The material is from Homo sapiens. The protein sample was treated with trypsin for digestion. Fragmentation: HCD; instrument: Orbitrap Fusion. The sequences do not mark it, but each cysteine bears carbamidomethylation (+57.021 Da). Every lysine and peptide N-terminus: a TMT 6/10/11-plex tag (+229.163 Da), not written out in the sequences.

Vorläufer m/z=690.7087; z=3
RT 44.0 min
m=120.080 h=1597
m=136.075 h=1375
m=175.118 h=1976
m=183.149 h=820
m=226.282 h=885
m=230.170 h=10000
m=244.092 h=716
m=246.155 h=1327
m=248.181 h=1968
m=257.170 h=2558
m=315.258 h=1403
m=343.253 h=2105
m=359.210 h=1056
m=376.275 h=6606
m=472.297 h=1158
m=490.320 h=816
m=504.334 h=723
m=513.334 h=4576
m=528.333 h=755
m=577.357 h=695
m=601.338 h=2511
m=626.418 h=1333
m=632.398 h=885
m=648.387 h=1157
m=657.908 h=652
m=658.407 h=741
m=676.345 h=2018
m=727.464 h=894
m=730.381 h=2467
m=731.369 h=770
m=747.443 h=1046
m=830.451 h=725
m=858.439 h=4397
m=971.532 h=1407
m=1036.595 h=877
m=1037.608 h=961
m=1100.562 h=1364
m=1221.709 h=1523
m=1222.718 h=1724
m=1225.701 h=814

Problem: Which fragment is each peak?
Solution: 230.170 -> whole tag; 376.275 -> y1; 513.334 -> y2; 858.439 -> b5; 257.170 -> y2^2+; 601.338 -> b3; 730.381 -> b4; 1100.562 -> b7; 626.418 -> y3; 472.297 -> b2; 359.210 -> b1; 727.464 -> y4; 244.092 -> internal-EN

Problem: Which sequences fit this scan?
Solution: ELEEQLENETLHK
Chance of being right: 0.99
Lower-ranked matches: nothing close